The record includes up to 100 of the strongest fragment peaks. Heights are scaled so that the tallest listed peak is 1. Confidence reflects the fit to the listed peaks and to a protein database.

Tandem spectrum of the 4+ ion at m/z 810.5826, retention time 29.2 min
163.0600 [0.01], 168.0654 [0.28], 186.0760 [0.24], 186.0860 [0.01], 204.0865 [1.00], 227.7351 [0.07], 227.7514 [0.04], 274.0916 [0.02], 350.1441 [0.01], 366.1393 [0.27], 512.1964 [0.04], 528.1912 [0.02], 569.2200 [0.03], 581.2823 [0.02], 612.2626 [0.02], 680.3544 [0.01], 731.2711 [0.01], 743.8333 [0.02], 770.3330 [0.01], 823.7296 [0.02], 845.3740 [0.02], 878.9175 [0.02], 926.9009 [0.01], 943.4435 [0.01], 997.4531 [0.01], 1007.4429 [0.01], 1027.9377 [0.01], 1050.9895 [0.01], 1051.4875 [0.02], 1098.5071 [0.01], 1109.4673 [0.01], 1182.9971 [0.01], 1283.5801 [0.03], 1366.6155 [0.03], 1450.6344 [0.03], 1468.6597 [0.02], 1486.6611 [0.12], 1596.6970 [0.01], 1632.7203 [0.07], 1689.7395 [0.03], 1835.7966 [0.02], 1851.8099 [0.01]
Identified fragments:
| m/z | ion |
|---|---|
| 581.2823 | y4 |
| 680.3544 | y5 |
| 997.4531 | y8 |
| 1098.5071 | y9 |
| 186.0860 | b2 |
| 1109.4673 | b10 |
| 168.0654 | ox HexNAc-2H2O |
| 186.0760 | ox HexNAc-H2O |
| 204.0865 | ox HexNAc |
| 366.1393 | ox HexHexNAc |
| 512.1964 | ox HexHexNAcFuc |
| 528.1912 | ox Hex2HexNAc |
| 743.8333 | Y1^2+ |
| 845.3740 | Y2^2+ |
| 1007.4429 | Y4^2+ |
| 1283.5801 | Y0 |
| 1486.6611 | Y1 |
| 1632.7203 | Y1+Fuc |
| 1689.7395 | Y2 |
| 1835.7966 | Y2+Fuc |
| 1851.8099 | Y3 |
Possible identities:
#1 NATGMEVGWYR, glycosylated (about 1956 Da of glycan, composition uncertain), probability 90%

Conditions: Proteolysis was carried out with trypsin. Tandem mass spectra were obtained by HCD.